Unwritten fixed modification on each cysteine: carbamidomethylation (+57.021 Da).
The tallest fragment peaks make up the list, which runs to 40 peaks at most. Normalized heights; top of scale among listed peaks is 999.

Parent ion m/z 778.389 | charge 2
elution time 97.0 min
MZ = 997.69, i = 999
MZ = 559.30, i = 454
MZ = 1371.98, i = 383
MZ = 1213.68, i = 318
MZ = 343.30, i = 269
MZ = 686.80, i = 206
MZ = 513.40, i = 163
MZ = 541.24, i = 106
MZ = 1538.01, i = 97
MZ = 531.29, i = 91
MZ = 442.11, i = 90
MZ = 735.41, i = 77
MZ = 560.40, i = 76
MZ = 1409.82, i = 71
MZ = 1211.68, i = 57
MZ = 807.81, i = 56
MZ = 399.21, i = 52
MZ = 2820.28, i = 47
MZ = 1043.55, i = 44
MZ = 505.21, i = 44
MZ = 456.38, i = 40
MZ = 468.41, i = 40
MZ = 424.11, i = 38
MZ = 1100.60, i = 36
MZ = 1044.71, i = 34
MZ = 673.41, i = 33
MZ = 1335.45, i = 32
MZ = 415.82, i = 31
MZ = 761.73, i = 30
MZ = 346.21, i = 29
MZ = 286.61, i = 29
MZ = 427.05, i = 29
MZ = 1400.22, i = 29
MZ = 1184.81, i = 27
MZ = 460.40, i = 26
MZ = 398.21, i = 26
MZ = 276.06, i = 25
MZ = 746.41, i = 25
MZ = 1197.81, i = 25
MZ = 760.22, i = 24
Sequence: ALCDVPEEEGLPVK
Confidence in the match: high, 99%
Modifications: only the fixed ones | Formula: C67H110N16O24S | Calculated monoisotopic mass: 1554.7600 Da | Intensity explained: 80% | Bonds covered: 8 of 13 | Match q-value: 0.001 | From protein: Quinone interacting membrane bound oxidoreductase, subunit B (qmoB, A0A975GFQ6) | Neutral mass: 1554.763 Da | Order not shown by the fragments: A1-L2, P6-E9, P12-V13
Peaks accounted for:
MZ = 997.69, i = 999, ion = y9
MZ = 559.30, i = 454, ion = b5
MZ = 1371.98, i = 383, ion = y12
MZ = 1213.68, i = 318, ion = b11
MZ = 343.30, i = 269, ion = y3
MZ = 686.80, i = 206, ion = y12(2+)
MZ = 513.40, i = 163, ion = y5
MZ = 541.24, i = 106, ion = b5-H2O
MZ = 1538.01, i = 97, ion = ?
MZ = 531.29, i = 91, ion = a5
MZ = 442.11, i = 90, ion = y8-H2O(2+) or b4-H2O
MZ = 735.41, i = 77, ion = ?
MZ = 560.40, i = 76, ion = b5 13C
MZ = 1409.82, i = 71, ion = b13
MZ = 1211.68, i = 57, ion = y11
MZ = 807.81, i = 56, ion = ?
MZ = 399.21, i = 52, ion = ?
MZ = 2820.28, i = 47, ion = ?
MZ = 1043.55, i = 44, ion = b9
MZ = 505.21, i = 44, ion = ?
MZ = 456.38, i = 40, ion = y4
MZ = 468.41, i = 40, ion = ?
MZ = 424.11, i = 38, ion = ?
MZ = 1100.60, i = 36, ion = b10
MZ = 1044.71, i = 34, ion = b9 13C
MZ = 673.41, i = 33, ion = ?
MZ = 1335.45, i = 32, ion = ?
MZ = 415.82, i = 31, ion = ?
MZ = 761.73, i = 30, ion = ?
MZ = 346.21, i = 29, ion = ?
MZ = 286.61, i = 29, ion = ?
MZ = 427.05, i = 29, ion = ?
MZ = 1400.22, i = 29, ion = ?
MZ = 1184.81, i = 27, ion = ?
MZ = 460.40, i = 26, ion = b4
MZ = 398.21, i = 26, ion = ?
MZ = 276.06, i = 25, ion = ?
MZ = 746.41, i = 25, ion = ?
MZ = 1197.81, i = 25, ion = ?
MZ = 760.22, i = 24, ion = ?

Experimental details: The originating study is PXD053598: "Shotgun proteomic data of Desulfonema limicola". The sample under study is from Desulfonema limicola str. Jadebusen. Recorded for this sample: strain: Jadebusen; material: cells; extract: whole-cell urea/thiourea lysate, tryptic in-solution digest (shotgun). The peptides result from digestion with trypsin. The instrument used was Bruker Daltonics amaZon series. Low-resolution MS/MS; allow 0.5 m/z on fragment masses.